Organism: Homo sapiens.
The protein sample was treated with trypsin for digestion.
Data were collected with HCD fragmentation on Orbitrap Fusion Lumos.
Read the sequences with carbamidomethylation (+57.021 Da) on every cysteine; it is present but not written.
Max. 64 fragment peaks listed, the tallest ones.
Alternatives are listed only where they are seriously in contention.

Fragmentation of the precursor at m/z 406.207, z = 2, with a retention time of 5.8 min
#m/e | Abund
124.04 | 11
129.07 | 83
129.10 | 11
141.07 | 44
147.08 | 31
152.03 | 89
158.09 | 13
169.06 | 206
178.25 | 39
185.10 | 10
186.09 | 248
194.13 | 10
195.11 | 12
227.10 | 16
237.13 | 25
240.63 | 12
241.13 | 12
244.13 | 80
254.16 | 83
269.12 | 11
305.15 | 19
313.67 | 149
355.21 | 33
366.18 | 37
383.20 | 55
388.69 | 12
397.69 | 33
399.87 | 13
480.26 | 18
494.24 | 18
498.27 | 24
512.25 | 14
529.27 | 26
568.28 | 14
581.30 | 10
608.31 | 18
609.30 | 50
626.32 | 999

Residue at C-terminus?
That is glutamine (Q).

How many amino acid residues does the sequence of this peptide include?
Its length is 7 residues.

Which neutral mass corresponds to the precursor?
Take the m/z, subtract 1.00728, multiply what remains by 2, and you get 810.399 Da.

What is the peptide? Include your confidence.
GQPREPQ, 0.95

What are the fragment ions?
147.08 = y1, 244.13 = y2, 529.27 = y4, 626.32 = y5, 313.67 = y5²⁺, 186.09 = b2, 568.28 = b5, 129.07 = y1-H2O, 227.10 = y2-NH3, 512.25 = y4-NH3, 608.31 = y5-H2O, 609.30 = y5-NH3, 305.15 = y5-NH3²⁺, 169.06 = b2-NH3, 158.09 = a2, 397.69 = precursor-NH3²⁺, 254.16 = internal PR, 383.20 = internal PRE, 480.26 = internal PREP